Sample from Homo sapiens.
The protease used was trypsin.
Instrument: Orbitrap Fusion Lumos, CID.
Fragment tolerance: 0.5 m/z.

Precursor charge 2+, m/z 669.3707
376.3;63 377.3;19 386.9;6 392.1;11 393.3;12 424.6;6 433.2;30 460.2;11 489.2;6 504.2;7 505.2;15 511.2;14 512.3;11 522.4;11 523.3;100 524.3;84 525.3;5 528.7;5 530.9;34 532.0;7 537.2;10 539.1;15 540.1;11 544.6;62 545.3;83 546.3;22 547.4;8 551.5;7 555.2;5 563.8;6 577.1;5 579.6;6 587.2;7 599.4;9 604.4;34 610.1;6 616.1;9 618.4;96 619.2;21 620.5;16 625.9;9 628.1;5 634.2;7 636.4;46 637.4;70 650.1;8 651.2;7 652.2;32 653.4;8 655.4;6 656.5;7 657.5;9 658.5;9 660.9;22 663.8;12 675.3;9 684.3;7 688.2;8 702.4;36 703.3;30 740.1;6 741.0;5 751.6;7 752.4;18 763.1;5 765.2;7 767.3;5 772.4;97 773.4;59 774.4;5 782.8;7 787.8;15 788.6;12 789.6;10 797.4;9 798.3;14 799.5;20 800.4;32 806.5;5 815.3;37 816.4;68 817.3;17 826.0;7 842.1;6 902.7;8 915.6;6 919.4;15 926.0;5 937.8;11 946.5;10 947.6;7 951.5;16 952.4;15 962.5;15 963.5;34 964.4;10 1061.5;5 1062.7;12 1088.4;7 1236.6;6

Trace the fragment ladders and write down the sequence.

In neutral form, the 2+ precursor at m/z 669.3707 has a mass of 1336.727 Da.

y-ion ladder, read starting at the C-terminus, from H2O plus a proton (19.018):
y1 376.3: +357.3 = K(+229.16)
y2 523.3: +147.0 = F
y3 636.4: +113.1 = L/I
y4 799.5: +163.1 = Y
y5 946.5: +147.0 = F
y6 1061.5: +115.0 = D
From the last y ion to the intact peptide (MH+): 276.2 = tentatively E + F, or E + M(+15.99), or L/I + Y, order unknown

Reading the b ions from the N-terminus, with a proton (1.007) as the start:
b? 392.1: +391.1 = residues left unassigned
b? 539.1: +147.0 = F
b? 702.4: +163.3 = Y
b? 815.3: +112.9 = L/I
b? 962.5: +147.2 = F
Mass difference, last b ion to MH+ minus H2O: 357.2 = K(+229.16)

Sequence with mass gaps: [276.2 Da]DFYLFK[+229.1629]. Each L may be isoleucine.

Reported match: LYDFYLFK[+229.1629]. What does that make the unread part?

276.2 = LY (calculated 276.147)
The peptide's calculated mass is 1336.727 Da.

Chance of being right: 99%
Labelled peaks: 376.3: y_1 | 523.3: y_2 | 636.4: y_3 | 799.5: y_4 | 946.5: y_5 | 1061.5: y_6 | 392.1: b_3 | 539.1: b_4 | 702.4: b_5 | 815.3: b_6 | 962.5: b_7 | 505.2: y_2-H2O | 618.4: y_3-H2O | 684.3: b_5-H2O | 797.4: b_6-H2O | 377.3: y_1 13C | 619.2: y_3-H2O 13C | 947.6: y_5 13C